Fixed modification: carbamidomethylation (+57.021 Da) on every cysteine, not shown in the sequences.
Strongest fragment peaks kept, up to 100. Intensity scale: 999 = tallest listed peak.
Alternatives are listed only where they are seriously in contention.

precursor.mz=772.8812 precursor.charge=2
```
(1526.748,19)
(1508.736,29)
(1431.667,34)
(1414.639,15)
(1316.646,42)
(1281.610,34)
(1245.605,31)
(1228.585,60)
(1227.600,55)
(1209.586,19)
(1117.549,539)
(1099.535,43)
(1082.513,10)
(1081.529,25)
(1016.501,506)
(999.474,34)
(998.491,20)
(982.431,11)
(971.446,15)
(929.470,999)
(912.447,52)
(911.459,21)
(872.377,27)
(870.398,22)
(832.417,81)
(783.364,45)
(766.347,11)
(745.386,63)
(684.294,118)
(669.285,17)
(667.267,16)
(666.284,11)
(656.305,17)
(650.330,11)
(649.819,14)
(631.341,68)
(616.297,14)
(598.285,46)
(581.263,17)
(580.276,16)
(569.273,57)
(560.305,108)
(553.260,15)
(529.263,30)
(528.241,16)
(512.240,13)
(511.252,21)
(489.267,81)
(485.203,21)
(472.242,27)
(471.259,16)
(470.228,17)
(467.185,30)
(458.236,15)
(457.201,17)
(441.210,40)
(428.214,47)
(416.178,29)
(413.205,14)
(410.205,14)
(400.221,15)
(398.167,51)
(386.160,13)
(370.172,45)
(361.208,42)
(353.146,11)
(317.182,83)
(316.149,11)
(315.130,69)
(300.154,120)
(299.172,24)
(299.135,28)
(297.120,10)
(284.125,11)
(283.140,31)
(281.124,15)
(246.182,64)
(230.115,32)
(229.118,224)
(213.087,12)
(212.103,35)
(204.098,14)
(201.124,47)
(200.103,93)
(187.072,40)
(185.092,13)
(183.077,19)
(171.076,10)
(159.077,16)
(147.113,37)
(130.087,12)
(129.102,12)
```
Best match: IDAQTSPSNAAQDVK
Conf.: high
Mods: none
Elemental formula: C63H105N19O26
Monoisotopic mass: 1543.7478 Da
Matched intensity: 81%
Bonds covered: 14 of 14
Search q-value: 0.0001
Precursor neutral mass: 1543.748 Da
Order not shown by the fragments: none
Peak annotations: y1-H2O at 129.102, y1-NH3 at 130.087, y1 at 147.113, DA-CO internal at 159.077, SP internal at 185.092, DA internal at 187.072, AQ internal at 200.103, a2 at 201.124, QT-H2O internal at 212.103, b2 at 229.118, QT internal at 230.115, y2 at 246.182, PSN-H2O internal at 281.124, PSN internal at 299.135, b3 at 300.154, DAQ internal at 315.130, y3 at 361.208, PSNA internal at 370.172, a4 at 400.221, b4-H2O at 410.205, DAQT internal at 416.178, b4 at 428.214, PSNAA internal at 441.210, y4-H2O at 471.259, y4-NH3 at 472.242, y4 at 489.267, b5-H2O at 511.252, b5-NH3 at 512.240, b5 at 529.263, y5 at 560.305, b6-H2O at 598.285, b6 at 616.297, y6 at 631.341, y13-H2O²⁺ at 649.819, y7 at 745.386, y8 at 832.417, y9-H2O at 911.459, y9-NH3 at 912.447, y9 at 929.470, y10-H2O at 998.491, y10-NH3 at 999.474, y10 at 1016.501, y11-H2O at 1099.535, y11 at 1117.549, y12-H2O at 1227.600, y12-NH3 at 1228.585, y12 at 1245.605, y13 at 1316.646, y14-NH3 at 1414.639, y14 at 1431.667

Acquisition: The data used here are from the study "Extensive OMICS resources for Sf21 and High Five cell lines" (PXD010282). Organisms in this study: Spodoptera frugiperda and Trichoplusia ni. Experimental condition: strain: High Five; material: cells; extract: tryptic peptides, high pH reversed-phase prefractionated; method: MaxQuant Andromeda peak list, HCD FTMS. The enzyme used for digestion was trypsin. Fragment m/z values are singly charged equivalents where a charge could be assigned, and as recorded otherwise.